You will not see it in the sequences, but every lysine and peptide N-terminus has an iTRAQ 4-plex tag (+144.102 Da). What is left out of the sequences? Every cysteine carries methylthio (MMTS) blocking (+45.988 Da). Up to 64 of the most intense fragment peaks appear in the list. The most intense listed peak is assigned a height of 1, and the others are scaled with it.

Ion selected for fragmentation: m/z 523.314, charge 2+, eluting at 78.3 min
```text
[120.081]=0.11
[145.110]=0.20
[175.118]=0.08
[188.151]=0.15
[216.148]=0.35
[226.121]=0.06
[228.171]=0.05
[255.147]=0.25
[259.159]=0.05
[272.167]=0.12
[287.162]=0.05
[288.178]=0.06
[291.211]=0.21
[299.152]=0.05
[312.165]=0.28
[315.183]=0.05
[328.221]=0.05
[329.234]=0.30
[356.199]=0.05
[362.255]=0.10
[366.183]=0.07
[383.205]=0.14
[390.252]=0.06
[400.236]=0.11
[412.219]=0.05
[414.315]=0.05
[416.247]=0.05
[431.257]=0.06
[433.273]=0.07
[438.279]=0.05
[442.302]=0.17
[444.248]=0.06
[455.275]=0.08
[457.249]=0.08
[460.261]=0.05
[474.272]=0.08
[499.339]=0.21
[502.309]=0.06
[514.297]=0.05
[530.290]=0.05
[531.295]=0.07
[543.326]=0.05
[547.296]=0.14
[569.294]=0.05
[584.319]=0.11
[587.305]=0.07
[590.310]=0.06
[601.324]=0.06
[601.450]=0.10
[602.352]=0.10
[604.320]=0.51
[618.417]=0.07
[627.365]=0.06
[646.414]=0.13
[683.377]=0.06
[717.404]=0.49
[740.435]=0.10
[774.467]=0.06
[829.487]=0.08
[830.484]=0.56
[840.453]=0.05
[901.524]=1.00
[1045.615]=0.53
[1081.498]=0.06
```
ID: ALIGFAGPR
Confidence: almost certain
Chemical formula: C46[13C]3H80N13[15N]O11 | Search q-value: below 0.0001 | From protein: Acetyl-coenzyme A carboxylase carboxyl transferase subunit beta (accD, A0A2W1KC58) | Protein's organism: Acidithiobacillus ferrooxidans | Order not shown by the fragments: A6-G7
Identified fragments: 830.484 y8; 604.320 y6; 717.404 y7; 216.148 b1; 329.234 b2; 312.165 y3-17; 255.147 y2-17; 499.339 b4; 145.110 tag ion; 188.151 a1; 547.296 y5; 383.205 y4-17; 646.414 b5; 272.167 y2; 400.236 y4; 120.081 immonium F; 175.118 y1; 587.305 y6-17; 226.121 internal-AGP; 774.467 b7; 414.315 a3

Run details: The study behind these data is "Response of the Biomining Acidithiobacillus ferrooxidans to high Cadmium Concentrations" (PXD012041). The sample was obtained from Acidithiobacillus ferrooxidans ATCC 53993. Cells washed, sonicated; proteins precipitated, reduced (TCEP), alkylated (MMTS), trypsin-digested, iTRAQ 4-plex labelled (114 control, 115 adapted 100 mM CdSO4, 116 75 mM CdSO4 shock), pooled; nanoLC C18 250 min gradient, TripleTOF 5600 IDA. The sample: strain: ATCC 53993; material: cells; itraq mix: control (114), adapted to 100 mM CdSO4 (115), 60 min shock in 75 mM CdSO4 (116). The protease here was trypsin. Data were collected on TripleTOF 5600.